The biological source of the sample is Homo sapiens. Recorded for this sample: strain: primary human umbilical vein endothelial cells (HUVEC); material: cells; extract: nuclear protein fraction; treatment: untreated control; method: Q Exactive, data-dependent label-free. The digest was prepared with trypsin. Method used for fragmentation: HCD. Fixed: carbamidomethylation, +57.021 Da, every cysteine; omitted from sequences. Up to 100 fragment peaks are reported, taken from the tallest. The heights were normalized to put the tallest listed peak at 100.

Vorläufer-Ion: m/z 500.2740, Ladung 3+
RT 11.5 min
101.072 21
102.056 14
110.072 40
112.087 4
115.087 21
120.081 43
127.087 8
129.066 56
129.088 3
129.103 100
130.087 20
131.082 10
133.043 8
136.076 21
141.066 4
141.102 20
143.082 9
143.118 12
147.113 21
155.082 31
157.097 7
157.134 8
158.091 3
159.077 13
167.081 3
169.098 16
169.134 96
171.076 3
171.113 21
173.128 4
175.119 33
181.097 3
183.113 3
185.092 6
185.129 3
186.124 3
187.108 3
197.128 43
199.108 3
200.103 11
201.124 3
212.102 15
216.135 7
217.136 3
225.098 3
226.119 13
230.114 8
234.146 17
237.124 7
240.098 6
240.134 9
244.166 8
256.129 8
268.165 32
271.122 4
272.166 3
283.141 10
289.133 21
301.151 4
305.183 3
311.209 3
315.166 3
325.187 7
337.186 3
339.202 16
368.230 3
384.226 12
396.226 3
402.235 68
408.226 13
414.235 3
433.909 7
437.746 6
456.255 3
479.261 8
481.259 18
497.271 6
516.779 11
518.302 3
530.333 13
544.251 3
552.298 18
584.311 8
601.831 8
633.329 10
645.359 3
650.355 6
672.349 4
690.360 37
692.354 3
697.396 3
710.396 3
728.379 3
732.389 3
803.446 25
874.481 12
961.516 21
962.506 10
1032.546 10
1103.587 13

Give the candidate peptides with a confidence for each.
AGAPVAASALCKPASK
Probability: 99%

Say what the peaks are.
147.113	y1
234.146	y2
305.183	y3
402.235	y4
530.333	y5
690.360	y6
803.446	y7
874.481	y8
437.746	y8++
961.516	y9
481.259	y9++
1032.546	y10
516.779	y10++
1103.587	y11
552.298	y11++
601.831	y12++
650.355	y13++
433.909	y13+++
129.066	b2
200.103	b3
396.226	b5
633.329	b14++
129.103	y1-H2O
130.087	y1-NH3
216.135	y2-H2O
384.226	y4-H2O
672.349	y6-H2O
101.072	a2
368.230	a5
212.102	internal AAS-H2O
226.119	internal GAP
230.114	internal AAS
256.129	internal PAS
268.165	internal APV
301.151	internal AASA
325.187	internal GAPV
339.202	internal APVA
497.271	internal PVAASA
133.043	imm C(cam)
217.136	y2-H2O iso1